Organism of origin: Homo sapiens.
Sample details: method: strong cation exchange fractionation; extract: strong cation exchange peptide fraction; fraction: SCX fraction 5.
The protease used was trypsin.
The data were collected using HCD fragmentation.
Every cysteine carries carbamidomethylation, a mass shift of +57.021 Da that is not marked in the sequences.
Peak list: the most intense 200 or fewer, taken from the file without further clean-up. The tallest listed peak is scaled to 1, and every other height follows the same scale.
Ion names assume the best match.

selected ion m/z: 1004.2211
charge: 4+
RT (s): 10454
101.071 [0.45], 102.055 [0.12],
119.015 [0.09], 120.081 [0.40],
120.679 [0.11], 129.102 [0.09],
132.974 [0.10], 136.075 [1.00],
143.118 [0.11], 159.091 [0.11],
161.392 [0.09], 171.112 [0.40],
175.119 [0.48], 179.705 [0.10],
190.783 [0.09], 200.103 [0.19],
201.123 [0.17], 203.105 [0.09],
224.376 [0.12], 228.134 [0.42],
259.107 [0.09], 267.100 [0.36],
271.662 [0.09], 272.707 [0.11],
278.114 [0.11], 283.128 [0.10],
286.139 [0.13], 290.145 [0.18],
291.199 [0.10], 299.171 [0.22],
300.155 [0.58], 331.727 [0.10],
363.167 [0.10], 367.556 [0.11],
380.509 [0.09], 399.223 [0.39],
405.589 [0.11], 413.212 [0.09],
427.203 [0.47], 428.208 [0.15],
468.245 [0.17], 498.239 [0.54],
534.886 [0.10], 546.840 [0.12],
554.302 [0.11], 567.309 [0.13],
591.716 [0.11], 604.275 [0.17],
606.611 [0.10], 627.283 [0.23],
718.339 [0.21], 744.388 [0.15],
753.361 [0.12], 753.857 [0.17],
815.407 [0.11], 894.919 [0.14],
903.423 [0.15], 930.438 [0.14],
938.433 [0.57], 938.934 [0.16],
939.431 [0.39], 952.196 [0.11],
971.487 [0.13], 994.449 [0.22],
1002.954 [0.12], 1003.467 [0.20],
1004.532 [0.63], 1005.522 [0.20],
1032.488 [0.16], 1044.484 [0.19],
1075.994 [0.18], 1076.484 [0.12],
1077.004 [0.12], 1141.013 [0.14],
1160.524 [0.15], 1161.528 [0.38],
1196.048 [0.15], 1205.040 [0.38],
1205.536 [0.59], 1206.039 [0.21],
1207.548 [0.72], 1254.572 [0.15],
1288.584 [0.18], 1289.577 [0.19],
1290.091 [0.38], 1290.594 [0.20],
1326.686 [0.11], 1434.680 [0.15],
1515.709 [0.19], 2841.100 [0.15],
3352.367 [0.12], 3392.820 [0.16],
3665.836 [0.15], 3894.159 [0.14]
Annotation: 175.12 -> y1 +R, 290.15 -> y2 +D, 427.20 -> y3 +H, 498.24 -> y4 +A, 627.28 -> y5 +E, 903.42 -> y7 +YL, 1160.52 -> y9 +EQ, 1288.58 -> y10 +Q, 1515.71 -> y12 +NL, 894.92 -> y14^2+ +CL, 938.43 -> y15^2+ +S, 1075.99 -> y17^2+ +FQ, 1205.04 -> y19^2+ +EE, 1254.57 -> y20^2+ +V, 1290.09 -> y21^2+ +A, 171.11 -> b2 +LG, 300.16 -> b3 +E, 399.22 -> b4 +V, 930.44 -> b9, 1044.48 -> b10 +N, 1207.55 -> b11 +Y, 1434.68 -> b13 +VQ, 468.25 -> b5-H2O, 567.31 -> b6-H2O, 1289.58 -> b12-NH3, 143.12 -> a2, 200.10 -> internal QA, 228.13 -> internal VQ, 278.11 -> internal NY, 286.14 -> internal GEV, 299.17 -> internal VQA, 363.17 -> internal FQS, 101.07 -> Imm-Q, 102.06 -> Imm-E, 120.08 -> Imm-F, 136.08 -> Imm-Y, 428.21 -> y3 13C, 938.93 -> y15^2+ 13C, 1161.53 -> y9 13C, 1205.54 -> y19^2+ 13C, 1206.04 -> y19^2+ 13C2, 1290.59 -> y21^2+ 13C
Plausible peptides: {"LGEVSVESENYVQAVEEFQSCLNLQEQYLEAHDR as its M+1 isotope": 0.90}
Modified residues: only the fixed ones
Elemental formula: C172H262N46O63S
Explained intensity: 62%
Backbone bonds with an ion: 21 of 33
Order taken from the database: L1-G2, S5-E9, V12-Q13, F18-Q19, C21-L22, N23-L24, E26-Q27, Y28-L29